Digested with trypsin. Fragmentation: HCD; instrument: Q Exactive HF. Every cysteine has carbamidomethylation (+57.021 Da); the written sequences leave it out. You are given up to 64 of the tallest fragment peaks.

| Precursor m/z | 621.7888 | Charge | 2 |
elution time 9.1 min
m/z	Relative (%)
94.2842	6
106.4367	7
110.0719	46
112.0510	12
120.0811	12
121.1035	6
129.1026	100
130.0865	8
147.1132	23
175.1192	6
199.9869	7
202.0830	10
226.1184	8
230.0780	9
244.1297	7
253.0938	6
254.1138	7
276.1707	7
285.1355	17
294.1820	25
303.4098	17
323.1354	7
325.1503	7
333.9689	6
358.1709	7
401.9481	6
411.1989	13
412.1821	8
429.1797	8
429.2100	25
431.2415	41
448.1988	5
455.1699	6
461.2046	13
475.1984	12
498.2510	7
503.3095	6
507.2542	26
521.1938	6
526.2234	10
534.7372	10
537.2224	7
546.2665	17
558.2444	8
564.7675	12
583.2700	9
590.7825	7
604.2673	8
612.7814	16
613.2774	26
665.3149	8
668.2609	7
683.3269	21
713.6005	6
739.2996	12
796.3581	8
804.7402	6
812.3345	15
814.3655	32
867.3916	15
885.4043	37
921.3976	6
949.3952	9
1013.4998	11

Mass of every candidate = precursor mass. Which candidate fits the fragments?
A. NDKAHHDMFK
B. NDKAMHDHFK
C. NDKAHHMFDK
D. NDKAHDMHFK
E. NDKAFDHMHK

B = NDKAMHDHFK. Matched b and y ions: 12 for A, 16 for B, 9 for C, 14 for D and 9 for E.

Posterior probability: 0.99
Ion assignments: 129.1026: y(1)-H2O+ | 110.0719: Imm-H | 431.2415: y(3)+ | 885.4043: y(7)+ | 814.3655: y(6)+ | 613.2774: precursor-NH3++ | 507.2542: y(8)++ | 429.2100: b(4)+ | 294.1820: y(2)+ | 147.1132: y(1)+ | 683.3269: y(5)+ | 285.1355: int(HF) | 546.2665: y(4)+ | 612.7814: precursor-H2O++ | 812.3345: b(7)+ | 867.3916: y(7)-H2O+ | 411.1989: b(4)-H2O+ | 120.0811: Imm-F | 475.1984: b(8)++ | 564.7675: y(9)++ | 1013.4998: y(8)+ | 202.0830: a(2)+ | 230.0780: b(2)+ | 949.3952: b(8)+ | 130.0865: y(1)-NH3+ | 796.3581: y(6)-H2O+ | 665.3149: y(5)-H2O+ | 412.1821: b(4)-NH3+ | 244.1297: int(DK) | 498.2510: y(8)-H2O++ | 537.2224: int(HDHF) | 358.1709: b(3)+ | 276.1707: y(2)-H2O+ | 921.3976: a(8)+ | 521.1938: int(MHDH) | 253.0938: int(HD) | 455.1699: int(AMHD)